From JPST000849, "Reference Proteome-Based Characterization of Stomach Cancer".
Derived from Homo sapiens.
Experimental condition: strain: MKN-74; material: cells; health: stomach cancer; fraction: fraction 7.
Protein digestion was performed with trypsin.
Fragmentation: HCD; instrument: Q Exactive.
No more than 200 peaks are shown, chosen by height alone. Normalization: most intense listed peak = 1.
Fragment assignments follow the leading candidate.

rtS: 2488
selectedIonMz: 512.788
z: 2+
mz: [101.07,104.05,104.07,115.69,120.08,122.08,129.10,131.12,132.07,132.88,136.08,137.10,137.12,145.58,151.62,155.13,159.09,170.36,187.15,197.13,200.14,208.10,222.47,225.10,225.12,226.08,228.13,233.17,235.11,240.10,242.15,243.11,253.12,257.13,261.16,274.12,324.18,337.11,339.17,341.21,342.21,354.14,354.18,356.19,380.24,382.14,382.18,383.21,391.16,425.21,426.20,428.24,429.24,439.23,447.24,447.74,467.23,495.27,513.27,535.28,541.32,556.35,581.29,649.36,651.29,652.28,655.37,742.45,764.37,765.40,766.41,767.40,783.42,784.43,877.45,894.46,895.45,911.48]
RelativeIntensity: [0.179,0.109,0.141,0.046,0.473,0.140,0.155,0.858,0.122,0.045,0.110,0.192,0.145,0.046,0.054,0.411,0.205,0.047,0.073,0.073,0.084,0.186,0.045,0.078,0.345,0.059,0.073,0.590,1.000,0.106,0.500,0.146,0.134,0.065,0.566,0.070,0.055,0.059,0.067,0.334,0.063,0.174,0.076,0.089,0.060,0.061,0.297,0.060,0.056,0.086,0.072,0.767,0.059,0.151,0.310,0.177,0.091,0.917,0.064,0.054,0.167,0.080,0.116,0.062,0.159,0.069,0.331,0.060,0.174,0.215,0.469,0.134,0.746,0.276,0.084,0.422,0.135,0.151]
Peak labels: 155.13 y1 +K(+8), 341.21 y2 +W, 428.24 y3 +S, 541.32 y4 +I, 655.37 y5 +N, 783.42 y6 +Q, 911.48 y7 +Q, 242.15 b2 +LQ, 137.12 y1-H2O, 324.18 y2-NH3, 766.41 y6-NH3, 383.21 y6-H2O++, 894.46 y7-NH3, 447.24 y7-H2O++, 225.12 b2-NH3, 467.23 b4-NH3, 356.19 internal QNI, 101.07 imm. Q, 159.09 imm. W, 342.21 y2 isotope, 429.24 y3 isotope, 784.43 y6 isotope
Plausible peptides:
1. LQQNISWK(+8), 0.99
Modified residues: a heavy SILAC label on K8
Molecular formula: C40[13C]6H73N11[15N]2O13
Cleavages seen: 7 of 7
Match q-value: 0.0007
Source protein: HEAT repeat-containing protein 1 (HEATR1, Q9H583)
Location: 1627-1634
Precursor neutral mass: 1023.561 Da